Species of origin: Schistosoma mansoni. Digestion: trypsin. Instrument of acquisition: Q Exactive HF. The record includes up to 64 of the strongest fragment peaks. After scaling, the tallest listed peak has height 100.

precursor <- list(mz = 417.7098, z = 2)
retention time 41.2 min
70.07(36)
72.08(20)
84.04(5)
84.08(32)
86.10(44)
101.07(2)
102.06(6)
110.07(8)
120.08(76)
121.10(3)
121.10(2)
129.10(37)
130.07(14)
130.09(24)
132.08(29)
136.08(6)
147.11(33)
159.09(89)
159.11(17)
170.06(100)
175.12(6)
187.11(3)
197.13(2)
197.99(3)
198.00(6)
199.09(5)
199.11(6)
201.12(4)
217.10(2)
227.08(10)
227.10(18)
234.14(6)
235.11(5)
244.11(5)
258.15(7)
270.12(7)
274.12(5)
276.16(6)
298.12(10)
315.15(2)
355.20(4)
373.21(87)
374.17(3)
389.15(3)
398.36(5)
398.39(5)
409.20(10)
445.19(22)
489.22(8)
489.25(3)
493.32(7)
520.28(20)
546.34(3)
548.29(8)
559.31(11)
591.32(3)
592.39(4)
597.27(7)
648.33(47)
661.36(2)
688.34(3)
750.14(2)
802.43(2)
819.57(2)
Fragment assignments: y1 +K = 147.11; y2 +E = 276.16; y3 +P = 373.21; y4 +F = 520.28; y5 +A = 591.32; y6 +G = 648.33; b2 +WG = 244.11; b3 +A = 315.15; y1-H2O = 129.10; y1-NH3 = 130.09; y2-H2O = 258.15; y3-H2O = 355.20; parent-NH3²⁺ = 409.20; PE-CO internal = 199.11; PE internal = 227.10; FPE internal = 374.17; immonium P = 70.07; immonium E-H2O = 84.04; immonium K-NH3 = 84.08; immonium E = 102.06; immonium F = 120.08; immonium W = 159.09
Interpretation: WGAFPEK
Posterior probability: 99%
Competing matches: nothing close
Mods: none
Molecular formula: C41H55N9O10
Theoretical neutral mass: 833.4072 Da
Error: -2.6 ppm
Explained intensity: 57%
Bond coverage: 6 of 6
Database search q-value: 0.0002
Order taken from the database: none